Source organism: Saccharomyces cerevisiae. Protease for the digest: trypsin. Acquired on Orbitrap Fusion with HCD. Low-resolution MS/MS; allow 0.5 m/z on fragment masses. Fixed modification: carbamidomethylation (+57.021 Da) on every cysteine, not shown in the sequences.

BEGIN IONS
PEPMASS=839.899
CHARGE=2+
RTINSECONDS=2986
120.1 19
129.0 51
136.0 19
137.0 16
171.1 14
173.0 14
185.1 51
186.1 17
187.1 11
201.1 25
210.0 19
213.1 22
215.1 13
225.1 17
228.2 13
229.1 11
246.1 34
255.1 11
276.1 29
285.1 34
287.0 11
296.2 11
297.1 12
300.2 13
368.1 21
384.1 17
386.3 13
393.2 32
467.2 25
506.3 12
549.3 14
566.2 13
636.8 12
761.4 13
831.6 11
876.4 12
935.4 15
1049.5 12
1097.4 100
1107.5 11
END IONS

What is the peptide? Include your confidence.
  LGGSAEDNGDEQIFKV, very high, 99%

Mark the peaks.
y2: 246.1
y3: 393.2
y4: 506.3
y8: 935.4
y9: 1049.5
b2: 171.1
b5: 386.3
b3-H2O: 210.0
b4-H2O: 297.1
b5-H2O: 368.1
b3 or y2-H2O: 228.2
imm. F: 120.1

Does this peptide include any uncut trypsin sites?
1 left uncut: after K15.